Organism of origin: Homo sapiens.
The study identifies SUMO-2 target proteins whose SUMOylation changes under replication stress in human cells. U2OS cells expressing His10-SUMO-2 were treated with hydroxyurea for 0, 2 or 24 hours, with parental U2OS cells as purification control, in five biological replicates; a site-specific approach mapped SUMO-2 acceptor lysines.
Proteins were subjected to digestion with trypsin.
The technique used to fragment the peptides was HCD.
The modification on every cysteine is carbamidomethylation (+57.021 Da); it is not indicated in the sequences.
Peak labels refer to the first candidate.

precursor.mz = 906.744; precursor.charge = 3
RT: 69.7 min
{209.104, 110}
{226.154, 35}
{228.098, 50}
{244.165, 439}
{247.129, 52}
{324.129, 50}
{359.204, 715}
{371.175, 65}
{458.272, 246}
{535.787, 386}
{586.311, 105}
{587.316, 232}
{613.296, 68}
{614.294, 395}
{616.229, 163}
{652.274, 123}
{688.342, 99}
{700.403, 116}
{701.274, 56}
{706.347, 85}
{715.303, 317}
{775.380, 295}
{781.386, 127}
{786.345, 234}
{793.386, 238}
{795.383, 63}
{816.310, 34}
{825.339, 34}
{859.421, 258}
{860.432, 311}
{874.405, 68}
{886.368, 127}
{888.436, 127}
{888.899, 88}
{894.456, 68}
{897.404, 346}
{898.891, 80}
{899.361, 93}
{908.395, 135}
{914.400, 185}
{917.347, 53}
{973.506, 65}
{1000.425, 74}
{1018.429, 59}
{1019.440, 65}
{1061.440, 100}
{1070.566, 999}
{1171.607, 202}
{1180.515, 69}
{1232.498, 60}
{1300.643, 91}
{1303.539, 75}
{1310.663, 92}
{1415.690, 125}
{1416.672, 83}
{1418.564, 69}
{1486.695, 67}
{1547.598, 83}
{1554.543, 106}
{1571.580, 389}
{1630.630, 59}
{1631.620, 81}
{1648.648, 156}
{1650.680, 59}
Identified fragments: b(2) 209.104, b(3) 324.129, y(3) 359.204, internal PIC 371.175, y(4) 458.272, y(9)^2 535.787, y(10)^2 586.311, y(5) 587.316, b(5) 616.229, b(12)^2 652.274, y(6) 700.403, b(13)-17^2 701.274, b(6) 715.303, b(7) 786.345, b(15)-17^2 816.310, y(7) 860.432, b(8) 914.400, y(8) 973.506, b(9) 1061.440, y(9) 1070.566, y(10) 1171.607, b(21)^2 1180.515, b(11) 1232.498, y(11) 1300.643, b(12) 1303.539, y(12) 1415.690, b(13) 1418.564, y(13) 1486.695, b(14) 1547.598, b(15)-18 1630.630, b(15)-17 1631.620, b(15) 1648.648
Call: AHDYEVAQM[+15.9949]GNADETPICLEVPSR (99%)
Modifications: oxidation on M9
Formula: C113H176N32O42S2
Matched intensity: 57%
Bond coverage: 18 of 23
Protein's organism: Homo sapiens
Observed mass: 2717.210 Da